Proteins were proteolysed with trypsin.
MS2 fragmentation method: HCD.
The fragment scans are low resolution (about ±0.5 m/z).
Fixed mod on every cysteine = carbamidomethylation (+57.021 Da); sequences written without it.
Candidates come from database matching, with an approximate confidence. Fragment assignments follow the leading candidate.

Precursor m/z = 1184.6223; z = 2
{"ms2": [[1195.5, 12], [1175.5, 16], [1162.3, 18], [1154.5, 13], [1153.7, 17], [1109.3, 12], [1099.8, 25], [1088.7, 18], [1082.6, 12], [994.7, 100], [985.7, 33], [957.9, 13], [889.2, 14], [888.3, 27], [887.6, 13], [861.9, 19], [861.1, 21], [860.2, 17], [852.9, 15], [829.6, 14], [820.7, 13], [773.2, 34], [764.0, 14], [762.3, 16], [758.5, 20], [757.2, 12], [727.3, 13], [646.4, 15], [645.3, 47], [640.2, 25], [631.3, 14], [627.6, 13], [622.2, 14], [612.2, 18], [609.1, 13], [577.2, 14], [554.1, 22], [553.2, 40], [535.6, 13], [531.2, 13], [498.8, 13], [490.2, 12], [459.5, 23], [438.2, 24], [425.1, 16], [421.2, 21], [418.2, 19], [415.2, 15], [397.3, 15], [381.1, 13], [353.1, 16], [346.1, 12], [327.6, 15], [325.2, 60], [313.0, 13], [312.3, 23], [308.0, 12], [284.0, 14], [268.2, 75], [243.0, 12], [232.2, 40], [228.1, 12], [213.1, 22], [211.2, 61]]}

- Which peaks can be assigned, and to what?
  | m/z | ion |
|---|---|
| 232.2 | y2 |
| 418.2 | y3 |
| 531.2 | y4 |
| 645.3 | y5 |
| 773.2 | y6 |
| 888.3 | y7 |
| 994.7 | y17++ |
| 268.2 | b3 |
| 381.1 | b4 |
| 985.7 | y17-H2O++ |
| 1099.8 | y19++ or b11-H2O |
| 1175.5 | precursor-H2O++ |
| 646.4 | y5 isotope |
| 889.2 | y7 isotope |

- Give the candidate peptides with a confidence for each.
  1. GIPIPINLDSPYSIDQNLWGR	almost certain

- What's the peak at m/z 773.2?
  m/z 773.2: y6, the last 6 residues (QNLWGR), charge 1+.

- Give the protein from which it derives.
  Argininosuccinate synthase (argG, O34347), residues 163 to 183.